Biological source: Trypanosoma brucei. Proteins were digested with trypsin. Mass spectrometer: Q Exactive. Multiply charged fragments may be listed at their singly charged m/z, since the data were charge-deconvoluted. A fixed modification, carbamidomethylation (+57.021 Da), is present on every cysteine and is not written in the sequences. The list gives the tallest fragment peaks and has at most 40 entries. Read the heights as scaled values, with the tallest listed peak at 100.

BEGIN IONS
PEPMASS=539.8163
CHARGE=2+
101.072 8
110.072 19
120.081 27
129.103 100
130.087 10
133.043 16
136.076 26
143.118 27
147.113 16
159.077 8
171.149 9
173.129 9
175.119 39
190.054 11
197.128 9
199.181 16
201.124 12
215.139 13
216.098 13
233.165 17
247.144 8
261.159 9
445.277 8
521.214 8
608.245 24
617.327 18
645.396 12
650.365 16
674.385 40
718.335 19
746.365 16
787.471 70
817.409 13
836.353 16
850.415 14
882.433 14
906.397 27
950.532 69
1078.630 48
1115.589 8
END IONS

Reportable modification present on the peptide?
The answer is no.

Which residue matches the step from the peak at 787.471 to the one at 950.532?
The difference is 163.061, which corresponds to tyrosine (Y), residue mass 163.063.

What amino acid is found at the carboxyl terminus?
That is arginine (R).

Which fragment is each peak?
175.119 [y_1+] | 674.385 [y_6+] | 787.471 [y_7+] | 950.532 [y_8+] | 1078.630 [p+] | 136.076 [imm. Y]

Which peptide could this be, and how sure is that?
KYLSEAVLR
Reliability: confident